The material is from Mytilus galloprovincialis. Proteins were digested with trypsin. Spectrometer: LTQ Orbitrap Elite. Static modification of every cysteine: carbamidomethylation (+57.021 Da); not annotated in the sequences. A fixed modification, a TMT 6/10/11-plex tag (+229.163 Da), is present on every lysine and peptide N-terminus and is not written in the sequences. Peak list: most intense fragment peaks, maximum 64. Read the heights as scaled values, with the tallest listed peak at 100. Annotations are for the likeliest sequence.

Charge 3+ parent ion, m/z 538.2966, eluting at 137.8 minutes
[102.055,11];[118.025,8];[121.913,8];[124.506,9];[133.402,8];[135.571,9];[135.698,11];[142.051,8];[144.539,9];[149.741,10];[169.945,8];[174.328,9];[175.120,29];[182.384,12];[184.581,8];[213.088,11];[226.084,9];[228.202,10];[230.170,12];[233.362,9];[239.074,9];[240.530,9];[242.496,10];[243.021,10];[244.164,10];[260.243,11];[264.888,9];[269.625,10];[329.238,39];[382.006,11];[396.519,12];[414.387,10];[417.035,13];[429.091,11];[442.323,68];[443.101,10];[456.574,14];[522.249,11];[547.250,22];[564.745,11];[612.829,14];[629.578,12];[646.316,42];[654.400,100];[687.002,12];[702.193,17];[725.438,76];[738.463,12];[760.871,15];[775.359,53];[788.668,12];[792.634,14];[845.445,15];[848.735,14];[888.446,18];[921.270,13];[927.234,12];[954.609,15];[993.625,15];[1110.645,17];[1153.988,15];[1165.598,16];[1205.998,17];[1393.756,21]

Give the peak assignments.
ion	m/z
immonium E	102.055
y1	175.120
int(PD)	213.088
intact tag	230.170
b1	329.238
b2	442.323
y4	547.250
y5	646.316
b4	654.400
b5	725.438
y6	775.359
y7	888.446

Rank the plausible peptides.
1) VIPDALEVENER (0.99)